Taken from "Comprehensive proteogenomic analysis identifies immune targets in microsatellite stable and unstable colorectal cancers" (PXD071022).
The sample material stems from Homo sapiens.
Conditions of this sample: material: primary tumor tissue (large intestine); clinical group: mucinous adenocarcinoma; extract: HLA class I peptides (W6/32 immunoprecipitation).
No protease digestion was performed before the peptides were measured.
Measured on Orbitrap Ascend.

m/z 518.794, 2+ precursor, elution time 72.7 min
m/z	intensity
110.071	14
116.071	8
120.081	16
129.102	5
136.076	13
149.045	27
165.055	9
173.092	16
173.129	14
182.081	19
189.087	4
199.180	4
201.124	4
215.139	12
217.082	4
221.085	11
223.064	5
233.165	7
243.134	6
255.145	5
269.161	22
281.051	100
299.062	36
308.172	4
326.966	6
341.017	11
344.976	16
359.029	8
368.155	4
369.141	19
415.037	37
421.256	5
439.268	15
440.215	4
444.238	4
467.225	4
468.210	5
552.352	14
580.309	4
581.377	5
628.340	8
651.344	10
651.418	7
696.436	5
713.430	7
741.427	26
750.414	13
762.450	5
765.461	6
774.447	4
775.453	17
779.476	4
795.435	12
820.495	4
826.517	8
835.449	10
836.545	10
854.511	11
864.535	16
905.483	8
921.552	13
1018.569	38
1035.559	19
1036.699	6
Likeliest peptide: QEQVIAVHI (high)
Modifications: none; Molecular formula: C46H77N13O14; Intensity explained: 20%; Neutral mass: 1035.573 Da
Assigned peaks: y2 = 269.16, b3-NH3 = 369.14, y4 = 439.27, y5 = 552.35, immonium H = 110.07, b7-H2O = 750.41, b6-H2O = 651.34, b8 = 905.48, y6 = 651.42, y7-NH3 = 762.45, b4-NH3 = 468.21, y4-H2O = 421.26, b3-H2O = 368.16, y7 = 779.48, b5-H2O = 580.31, b4-H2O = 467.23, b8-H2O++ = 444.24